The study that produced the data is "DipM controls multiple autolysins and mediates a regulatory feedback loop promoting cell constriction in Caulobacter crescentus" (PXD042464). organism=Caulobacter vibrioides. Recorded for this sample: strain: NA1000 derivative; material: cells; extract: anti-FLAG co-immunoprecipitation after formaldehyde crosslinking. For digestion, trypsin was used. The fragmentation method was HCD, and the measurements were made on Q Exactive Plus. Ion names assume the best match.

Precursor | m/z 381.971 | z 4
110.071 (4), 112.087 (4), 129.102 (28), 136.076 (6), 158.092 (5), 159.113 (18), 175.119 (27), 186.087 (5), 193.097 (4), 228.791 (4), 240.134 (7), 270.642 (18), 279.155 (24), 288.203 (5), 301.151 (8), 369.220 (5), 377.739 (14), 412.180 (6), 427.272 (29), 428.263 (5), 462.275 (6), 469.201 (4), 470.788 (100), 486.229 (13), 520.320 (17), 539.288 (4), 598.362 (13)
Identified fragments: y1+ +R at 175.12 | y2+ +I at 288.20 | y5+ +PNV at 598.36 | y6++ +R at 377.74 | y7++ +V at 427.27 | y8++ +S at 470.79 | y9++ +V at 520.32 | b2+ +GQ at 186.09 | b5+ +KGD at 486.23 | y6-NH3++ at 369.22 | y8-NH3++ at 462.28 | b5-NH3+ at 469.20 | a2+ at 158.09 | int. KGD at 301.15 | immonium R-NH3 at 112.09
Suggested sequence: GQKGDVSVRPNVIR [confident]
Modifications: none | Formula: C64H113N23O20 | Calculated mass: 1523.8532 Da | Backbone bonds with an ion: 8 of 13 | Organism: Caulobacter vibrioides | Measured neutral mass: 1523.855 Da